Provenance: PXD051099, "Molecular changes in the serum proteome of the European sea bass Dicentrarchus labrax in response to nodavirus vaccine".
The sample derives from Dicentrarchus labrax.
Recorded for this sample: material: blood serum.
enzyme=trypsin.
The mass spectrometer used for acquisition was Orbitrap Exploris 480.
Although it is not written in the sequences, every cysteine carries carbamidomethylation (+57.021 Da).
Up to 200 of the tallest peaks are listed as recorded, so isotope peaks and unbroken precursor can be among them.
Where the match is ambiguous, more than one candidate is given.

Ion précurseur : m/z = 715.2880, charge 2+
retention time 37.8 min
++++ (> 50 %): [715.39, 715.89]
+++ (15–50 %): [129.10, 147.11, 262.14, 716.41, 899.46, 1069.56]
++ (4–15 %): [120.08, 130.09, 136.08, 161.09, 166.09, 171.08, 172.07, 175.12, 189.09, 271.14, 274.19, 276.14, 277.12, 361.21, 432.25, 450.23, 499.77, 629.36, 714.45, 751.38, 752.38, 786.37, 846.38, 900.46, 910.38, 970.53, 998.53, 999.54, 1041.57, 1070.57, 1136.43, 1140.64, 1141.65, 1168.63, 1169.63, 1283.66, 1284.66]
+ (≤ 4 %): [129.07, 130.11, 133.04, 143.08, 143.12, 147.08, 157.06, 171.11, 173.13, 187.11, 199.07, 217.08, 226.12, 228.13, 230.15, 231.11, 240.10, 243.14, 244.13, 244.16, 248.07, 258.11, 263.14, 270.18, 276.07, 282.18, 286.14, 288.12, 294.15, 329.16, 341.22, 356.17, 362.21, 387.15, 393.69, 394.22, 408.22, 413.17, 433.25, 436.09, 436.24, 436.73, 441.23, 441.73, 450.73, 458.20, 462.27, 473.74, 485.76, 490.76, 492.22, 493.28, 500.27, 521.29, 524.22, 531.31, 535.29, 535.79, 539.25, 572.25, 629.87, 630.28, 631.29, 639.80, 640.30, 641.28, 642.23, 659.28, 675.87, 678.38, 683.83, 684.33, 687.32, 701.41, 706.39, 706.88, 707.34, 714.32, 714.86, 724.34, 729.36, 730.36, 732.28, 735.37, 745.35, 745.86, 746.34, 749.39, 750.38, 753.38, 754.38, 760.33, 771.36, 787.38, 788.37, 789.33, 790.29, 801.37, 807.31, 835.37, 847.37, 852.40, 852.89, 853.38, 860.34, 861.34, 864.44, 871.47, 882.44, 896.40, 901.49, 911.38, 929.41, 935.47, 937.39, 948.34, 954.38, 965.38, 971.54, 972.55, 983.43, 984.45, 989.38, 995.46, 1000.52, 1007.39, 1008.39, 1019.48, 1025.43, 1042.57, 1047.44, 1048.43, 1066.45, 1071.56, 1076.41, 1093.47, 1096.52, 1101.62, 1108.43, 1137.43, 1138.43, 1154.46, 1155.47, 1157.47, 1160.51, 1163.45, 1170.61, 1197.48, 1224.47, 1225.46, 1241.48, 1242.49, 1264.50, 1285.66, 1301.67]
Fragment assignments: 166.09 [y1+]; 294.15 [y2+]; 807.31 [y6+]; 954.38 [y7+]; 1025.43 [y8+]; 1154.46 [y9+]; 1241.48 [y10+]; 189.09 [b2+]; 760.33 [b7+]; 847.37 [b8+]; 1007.39 [b9+]; 1136.43 [b10+]; 1264.50 [b11+]; 276.14 [y2-H2O+]; 277.12 [y2-NH3+]; 1224.47 [y10-NH3+]; 171.08 [b2-H2O+]; 258.11 [b3-H2O+]; 387.15 [b4-H2O+]; 989.38 [b9-H2O+]; 161.09 [a2+]; 1108.43 [a10+]; 120.08 [F immonium]; 133.04 [C(cam) immonium]; 1008.39 [b9+ M+1]; 1137.43 [b10+ M+1]; 1138.43 [b10+ M+2]; 1242.49 [y10+ M+1]
First choice: TSSEAFHSCEQF (80%); alternatively something else (20%)
Neutral mass: 1428.561 Da